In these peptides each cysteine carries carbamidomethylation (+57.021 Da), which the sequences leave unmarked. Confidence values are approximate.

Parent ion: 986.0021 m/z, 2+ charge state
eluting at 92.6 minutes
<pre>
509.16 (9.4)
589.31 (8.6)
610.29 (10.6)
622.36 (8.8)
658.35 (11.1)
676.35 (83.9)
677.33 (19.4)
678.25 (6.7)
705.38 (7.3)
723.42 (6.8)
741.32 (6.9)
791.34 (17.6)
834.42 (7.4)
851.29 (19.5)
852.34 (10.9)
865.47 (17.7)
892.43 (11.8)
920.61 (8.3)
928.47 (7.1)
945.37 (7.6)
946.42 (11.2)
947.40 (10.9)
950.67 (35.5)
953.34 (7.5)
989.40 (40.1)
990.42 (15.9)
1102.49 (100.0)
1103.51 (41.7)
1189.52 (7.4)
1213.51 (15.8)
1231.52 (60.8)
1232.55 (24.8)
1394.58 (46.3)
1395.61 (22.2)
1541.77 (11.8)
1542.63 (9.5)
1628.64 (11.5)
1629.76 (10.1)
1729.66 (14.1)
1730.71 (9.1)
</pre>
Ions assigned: 589.31 = y5, 676.35 = y6, 791.34 = y7, 892.43 = y8, 989.40 = y9, 1102.49 = y10, 1231.52 = y11, 1394.58 = y12, 1541.77 = y13, 1628.64 = y14, 1729.66 = y15, 865.47 = y15^2+, 658.35 = y6-H2O, 1213.51 = y11-H2O, 723.42 = b6-NH3, 851.29 = b7-H2O, 677.33 = y6 13C, 990.42 = y9 13C, 1103.51 = y10 13C, 1232.55 = y11 13C, 1395.61 = y12 13C, 1542.63 = y13 13C, 1629.76 = y14 13C, 1730.71 = y15 13C
Interpretation: IQTSFYELPTDSHASLR[Label:13C(6)] (very high, 99%)
Mods: a heavy SILAC label on R17 | Chemical formula: C81[13C]6H133N23O29 | Explained intensity: 79% | Bonds covered: 11 of 16 | From protein: Transportin-3 (TNPO3, Q9Y5L0) | Location: 71-87 | Taxon: Homo sapiens | Precursor neutral mass: 1969.990 Da

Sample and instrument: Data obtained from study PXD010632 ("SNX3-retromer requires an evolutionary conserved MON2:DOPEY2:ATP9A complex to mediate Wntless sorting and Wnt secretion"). Sample organism: Homo sapiens. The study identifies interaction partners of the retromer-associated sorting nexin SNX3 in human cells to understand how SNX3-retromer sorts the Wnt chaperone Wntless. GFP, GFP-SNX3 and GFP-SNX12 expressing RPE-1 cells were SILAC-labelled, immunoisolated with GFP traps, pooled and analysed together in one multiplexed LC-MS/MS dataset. Experimental condition: strain: RPE-1; material: cell lysate; extract: GFP nanotrap immunoprecipitation; silac channels: GFP (light), GFP-SNX3 (medium), GFP-SNX12 (heavy). enzyme=trypsin. Acquisition details: instrument LTQ Orbitrap Velos, fragmentation CID. Fragment tolerance: 0.5 m/z.